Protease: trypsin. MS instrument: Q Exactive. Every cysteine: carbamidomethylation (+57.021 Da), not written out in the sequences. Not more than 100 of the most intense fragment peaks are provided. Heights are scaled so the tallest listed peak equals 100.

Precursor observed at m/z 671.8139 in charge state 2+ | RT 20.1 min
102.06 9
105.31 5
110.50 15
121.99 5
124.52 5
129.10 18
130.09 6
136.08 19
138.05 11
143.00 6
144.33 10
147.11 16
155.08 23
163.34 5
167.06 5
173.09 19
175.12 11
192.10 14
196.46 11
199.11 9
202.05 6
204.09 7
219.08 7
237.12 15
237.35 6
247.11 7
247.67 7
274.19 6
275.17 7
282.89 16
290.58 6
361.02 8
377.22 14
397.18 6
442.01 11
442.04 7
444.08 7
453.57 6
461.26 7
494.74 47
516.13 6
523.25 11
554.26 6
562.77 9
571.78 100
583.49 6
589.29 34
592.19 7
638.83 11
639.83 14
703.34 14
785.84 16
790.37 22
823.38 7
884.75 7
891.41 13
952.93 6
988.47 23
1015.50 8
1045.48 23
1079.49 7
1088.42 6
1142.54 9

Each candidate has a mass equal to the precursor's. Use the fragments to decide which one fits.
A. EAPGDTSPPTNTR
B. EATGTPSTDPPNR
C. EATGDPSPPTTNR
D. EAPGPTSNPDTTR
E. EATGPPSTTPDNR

D
b and y ions with a match: 7 for A, 3 for B, 3 for C, 12 for D and 5 for E.

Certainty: 0.99
Fragment matches:
  571.78 y11(2+)
  494.74 y9(2+)
  589.29 y5
  1045.48 y10
  155.08 int. PG
  988.47 y9
  790.37 y7
  173.09 a2
  703.34 y6
  377.22 y3
  891.41 y8
  175.12 y1
  523.25 y10(2+)
  1142.54 y11
  562.77 y11-H2O(2+)
  102.06 a1
  199.11 int. PT
  554.26 int. PGPTSN